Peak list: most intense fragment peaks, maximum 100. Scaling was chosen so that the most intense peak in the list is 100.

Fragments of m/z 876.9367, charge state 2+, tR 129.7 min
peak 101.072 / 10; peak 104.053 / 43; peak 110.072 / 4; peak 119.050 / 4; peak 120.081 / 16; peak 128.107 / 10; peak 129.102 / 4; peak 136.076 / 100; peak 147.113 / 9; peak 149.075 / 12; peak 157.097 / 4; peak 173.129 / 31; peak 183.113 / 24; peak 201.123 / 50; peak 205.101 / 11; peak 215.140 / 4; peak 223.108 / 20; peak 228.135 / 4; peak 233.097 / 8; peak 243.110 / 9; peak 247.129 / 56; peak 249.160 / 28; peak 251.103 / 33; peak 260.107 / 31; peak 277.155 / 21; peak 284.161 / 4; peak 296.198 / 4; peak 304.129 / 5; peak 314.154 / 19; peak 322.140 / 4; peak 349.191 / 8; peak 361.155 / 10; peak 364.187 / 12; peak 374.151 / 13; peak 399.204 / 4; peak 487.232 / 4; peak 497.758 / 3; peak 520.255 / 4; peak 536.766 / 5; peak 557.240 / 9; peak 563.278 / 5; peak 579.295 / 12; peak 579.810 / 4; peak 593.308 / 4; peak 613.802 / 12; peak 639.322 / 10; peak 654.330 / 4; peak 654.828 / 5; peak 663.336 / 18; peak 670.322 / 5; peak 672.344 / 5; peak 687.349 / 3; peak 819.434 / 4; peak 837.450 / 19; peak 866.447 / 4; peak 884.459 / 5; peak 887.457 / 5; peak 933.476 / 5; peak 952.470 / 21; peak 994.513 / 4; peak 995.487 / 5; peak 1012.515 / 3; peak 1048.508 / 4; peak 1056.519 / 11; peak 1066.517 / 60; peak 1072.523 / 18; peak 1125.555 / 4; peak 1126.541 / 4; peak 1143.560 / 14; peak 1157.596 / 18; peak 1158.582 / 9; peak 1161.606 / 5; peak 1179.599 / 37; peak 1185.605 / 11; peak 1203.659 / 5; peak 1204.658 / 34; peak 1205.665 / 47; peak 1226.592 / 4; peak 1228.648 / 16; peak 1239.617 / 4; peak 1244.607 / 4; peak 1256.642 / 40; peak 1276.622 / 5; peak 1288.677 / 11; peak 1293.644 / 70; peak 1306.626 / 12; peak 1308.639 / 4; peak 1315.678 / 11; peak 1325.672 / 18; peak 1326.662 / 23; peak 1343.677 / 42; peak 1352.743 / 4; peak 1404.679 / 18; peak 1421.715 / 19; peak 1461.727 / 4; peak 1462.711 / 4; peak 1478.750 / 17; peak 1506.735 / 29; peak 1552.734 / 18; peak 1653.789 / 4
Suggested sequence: VTMQNLNDRLASYLD
Confidence: 99%
Also possible: n/a
Mods: none
Formula: C74H121N21O26S
Monoisotopic mass: 1751.8512 Da
Mass error: +4.3 ppm
Order not fixed by the main ion series: L14-D15
Annotated peaks:
  101.072 immonium Q
  104.053 immonium M
  136.076 immonium Y
  173.129 a2
  183.113 b2-H2O
  201.123 b2
  205.101 int(TM-CO)
  223.108 int(SY-CO)
  228.135 int(NL)
  233.097 int(TM)
  243.110 int(QN)
  247.129 y2
  249.160 int(YL-CO)
  251.103 int(SY)
  260.107 int(MQ)
  277.155 int(YL)
  304.129 int(ASY-H2O)
  314.154 b3-H2O
  322.140 int(ASY)
  361.155 int(TMQ)
  364.187 int(SYL)
  374.151 int(MQN)
  487.232 int(MQNL)
  536.766 b9^2+
  557.240 b5-NH3
  593.308 b10^2+
  663.336 y6-H2O
  670.322 b6-NH3
  672.344 b12^2+
  687.349 b6
  819.434 y7-H2O
  837.450 y7
  952.470 y8
  1048.508 y9-H2O
  1066.517 y9
  1072.523 b9
  1179.599 y10
  1185.605 b10
  1228.648 a11
  1239.617 b11-NH3
  1256.642 b11
  1276.622 y11-NH3
  1293.644 y11
  1315.678 a12
  1325.672 b12-H2O
  1326.662 b12-NH3
  1343.677 b12
  1404.679 y12-NH3
  1421.715 y12
  1478.750 a13
  1506.735 b13
  1552.734 y13
  1653.789 y14

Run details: Organism(s): Homo sapiens. Conditions of this sample: material: stimulated saliva; extract: LysC and trypsin digest; method: nano-LC C18 reversed phase, Q Exactive HF, top12 DDA HCD. MS2 fragmentation method: HCD.